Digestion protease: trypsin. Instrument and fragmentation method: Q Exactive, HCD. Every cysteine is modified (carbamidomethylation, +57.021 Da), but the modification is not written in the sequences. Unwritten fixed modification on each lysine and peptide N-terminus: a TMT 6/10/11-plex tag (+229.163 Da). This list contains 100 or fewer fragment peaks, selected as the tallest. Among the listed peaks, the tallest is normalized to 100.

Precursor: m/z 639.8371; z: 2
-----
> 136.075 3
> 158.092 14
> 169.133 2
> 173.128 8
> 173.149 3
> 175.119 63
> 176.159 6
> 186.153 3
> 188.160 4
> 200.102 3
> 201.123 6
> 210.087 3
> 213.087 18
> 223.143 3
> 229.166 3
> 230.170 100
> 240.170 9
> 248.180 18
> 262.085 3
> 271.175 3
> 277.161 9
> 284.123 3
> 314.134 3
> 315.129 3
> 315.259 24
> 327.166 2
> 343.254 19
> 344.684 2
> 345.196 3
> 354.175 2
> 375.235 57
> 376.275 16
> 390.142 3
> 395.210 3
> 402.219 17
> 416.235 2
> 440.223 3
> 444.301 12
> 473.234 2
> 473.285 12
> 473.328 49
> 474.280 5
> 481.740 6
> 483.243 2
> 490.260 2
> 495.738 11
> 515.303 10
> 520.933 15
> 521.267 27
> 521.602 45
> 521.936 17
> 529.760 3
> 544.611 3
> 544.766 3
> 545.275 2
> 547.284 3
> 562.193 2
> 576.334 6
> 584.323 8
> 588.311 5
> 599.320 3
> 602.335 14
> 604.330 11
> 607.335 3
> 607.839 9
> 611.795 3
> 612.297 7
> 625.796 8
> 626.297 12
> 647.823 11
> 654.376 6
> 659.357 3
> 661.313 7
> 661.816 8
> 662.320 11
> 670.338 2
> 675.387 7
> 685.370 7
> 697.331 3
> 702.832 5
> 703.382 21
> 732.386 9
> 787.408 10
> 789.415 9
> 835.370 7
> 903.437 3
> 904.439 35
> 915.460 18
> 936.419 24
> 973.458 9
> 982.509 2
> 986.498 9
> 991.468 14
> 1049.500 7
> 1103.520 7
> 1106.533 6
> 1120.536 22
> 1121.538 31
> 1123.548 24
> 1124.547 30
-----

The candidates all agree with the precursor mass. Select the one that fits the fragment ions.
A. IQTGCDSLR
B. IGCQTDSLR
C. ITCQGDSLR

Option: C; peptide: ITCQGDSLR.

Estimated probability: 99%
Peak labels:
y1-NH3 158.09
y1 175.12
tag ion 230.17
y2-NH3 271.18
a1 315.26
b1 343.25
y3 375.24
int TCQ 390.14
b2 444.30
y4-NH3 473.23
y4 490.26
y5 547.28
a3 576.33
b3 604.33
b4 732.39
b5 789.42
y7 835.37
b6 904.44
y8 936.42
b7-H2O 973.46
b7 991.47